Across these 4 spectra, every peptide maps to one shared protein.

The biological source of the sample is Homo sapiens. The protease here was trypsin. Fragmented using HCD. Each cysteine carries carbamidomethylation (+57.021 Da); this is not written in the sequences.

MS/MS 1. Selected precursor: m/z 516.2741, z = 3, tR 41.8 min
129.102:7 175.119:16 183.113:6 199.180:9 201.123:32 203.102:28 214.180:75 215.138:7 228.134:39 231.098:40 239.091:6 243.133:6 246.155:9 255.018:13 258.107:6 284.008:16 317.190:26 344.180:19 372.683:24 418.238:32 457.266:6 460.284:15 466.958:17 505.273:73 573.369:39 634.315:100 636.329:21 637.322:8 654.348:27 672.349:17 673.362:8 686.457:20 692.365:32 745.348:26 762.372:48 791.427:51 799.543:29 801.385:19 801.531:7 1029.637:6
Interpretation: LNLETTLQESTAAR (prob. 0.99)
Peak annotations:
| m/z | ion |
|---|---|
| 175.119 | y1+ |
| 203.102 | int. TT |
| 215.138 | int. TL |
| 228.134 | b2+ |
| 231.098 | int. ET |
| 243.133 | int. LE |
| 246.155 | y2+ |
| 258.107 | int. QE |
| 317.190 | y3+ |
| 344.180 | int. LET |
| 372.683 | y7-H2O++ |
| 418.238 | y4+ |
| 505.273 | y5+ |
| 634.315 | y6+ |
| 654.348 | b6-H2O+ |
| 672.349 | b6+ |
| 745.348 | y7-NH3+ |
| 762.372 | y7+ |

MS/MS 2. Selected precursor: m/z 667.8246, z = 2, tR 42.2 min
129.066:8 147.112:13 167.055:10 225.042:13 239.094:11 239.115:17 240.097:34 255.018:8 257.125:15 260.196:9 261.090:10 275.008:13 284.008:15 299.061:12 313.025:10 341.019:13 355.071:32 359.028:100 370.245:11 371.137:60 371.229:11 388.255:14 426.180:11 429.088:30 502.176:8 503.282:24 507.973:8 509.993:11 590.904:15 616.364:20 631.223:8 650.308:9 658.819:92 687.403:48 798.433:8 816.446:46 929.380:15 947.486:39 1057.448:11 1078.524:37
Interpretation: QQMMEALDQLK (prob. 0.99)
Peak annotations:
| m/z | ion |
|---|---|
| 147.112 | y1+ |
| 239.115 | b2-H2O+ |
| 240.097 | b2-NH3+ |
| 257.125 | b2+ |
| 260.196 | y2+ |
| 261.090 | int. ME |
| 370.245 | y3-H2O+ |
| 371.137 | b3-NH3+ |
| 371.229 | y3-NH3+ |
| 388.255 | y3+ |
| 502.176 | b4-NH3+ |
| 503.282 | y4+ |
| 616.364 | y5+ |
| 631.223 | b5-NH3+ |
| 658.819 | p-H2O++ |
| 687.403 | y6+ |
| 798.433 | y7-H2O+ |
| 816.446 | y7+ |
| 929.380 | b8-H2O+ |
| 947.486 | y8+ |
| 1057.448 | b9-H2O+ |
| 1078.524 | y9+ |

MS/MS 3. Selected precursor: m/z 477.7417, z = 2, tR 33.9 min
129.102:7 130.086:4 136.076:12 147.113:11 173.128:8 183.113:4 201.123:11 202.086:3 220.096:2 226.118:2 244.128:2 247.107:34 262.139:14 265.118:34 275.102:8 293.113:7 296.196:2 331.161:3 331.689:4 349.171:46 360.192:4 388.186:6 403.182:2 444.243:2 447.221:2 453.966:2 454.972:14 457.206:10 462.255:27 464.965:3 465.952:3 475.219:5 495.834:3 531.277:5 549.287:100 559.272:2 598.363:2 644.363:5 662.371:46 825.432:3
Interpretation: EYLSLSDK (prob. 0.99)
Peak annotations:
| m/z | ion |
|---|---|
| 129.102 | y1-H2O+ |
| 130.086 | y1-NH3+ |
| 136.076 | imm(Y) |
| 147.113 | y1+ |
| 173.128 | int. LS-CO |
| 183.113 | int. LS-H2O |
| 201.123 | int. LS |
| 244.128 | y2-H2O+ |
| 262.139 | y2+ |
| 265.118 | a2+ |
| 275.102 | b2-H2O+ |
| 293.113 | b2+ |
| 331.161 | y3-H2O+ |
| 331.689 | y6++ |
| 349.171 | y3+ |
| 388.186 | b3-H2O+ |
| 403.182 | int. SLSD |
| 444.243 | y4-H2O+ |
| 462.255 | y4+ |
| 475.219 | b4-H2O+ |
| 531.277 | y5-H2O+ |
| 549.287 | y5+ |
| 644.363 | y6-H2O+ |
| 662.371 | y6+ |
| 825.432 | y7+ |

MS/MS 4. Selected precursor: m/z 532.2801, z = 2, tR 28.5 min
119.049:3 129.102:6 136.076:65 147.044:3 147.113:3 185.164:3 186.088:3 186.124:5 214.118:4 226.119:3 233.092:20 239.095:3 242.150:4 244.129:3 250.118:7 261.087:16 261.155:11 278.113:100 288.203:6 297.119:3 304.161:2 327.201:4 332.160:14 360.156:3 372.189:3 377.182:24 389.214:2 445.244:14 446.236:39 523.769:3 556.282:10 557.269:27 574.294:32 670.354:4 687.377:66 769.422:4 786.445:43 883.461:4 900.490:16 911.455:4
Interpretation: YNVLQGQNK (prob. 0.99)
Peak annotations:
| m/z | ion |
|---|---|
| 129.102 | y1-H2O+ |
| 136.076 | imm(Y) |
| 147.113 | y1+ |
| 186.088 | int. QG |
| 186.124 | int. NV-CO |
| 214.118 | int. NV |
| 242.150 | int. LQ |
| 244.129 | y2-NH3+ |
| 250.118 | a2+ |
| 261.087 | b2-NH3+ |
| 261.155 | y2+ |
| 278.113 | b2+ |
| 327.201 | int. NVL |
| 360.156 | b3-NH3+ |
| 372.189 | y3-NH3+ |
| 377.182 | b3+ |
| 389.214 | y3+ |
| 446.236 | y4+ |
| 523.769 | p-NH3++ |
| 557.269 | y5-NH3+ |
| 574.294 | y5+ |
| 670.354 | y6-NH3+ |
| 687.377 | y6+ |
| 769.422 | y7-NH3+ |
| 786.445 | y7+ |
| 883.461 | y8-NH3+ |
| 900.490 | y8+ |

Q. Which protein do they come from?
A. Coiled-coil domain-containing protein 110 (CCDC110, Q8TBZ0).

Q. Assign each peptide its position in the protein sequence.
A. YNVLQGQNK (515-523), QQMMEALDQLK (537-547), LNLETTLQESTAAR (642-655), EYLSLSDK (770-777).

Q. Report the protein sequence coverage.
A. Coverage = 42/833 residues = 5%.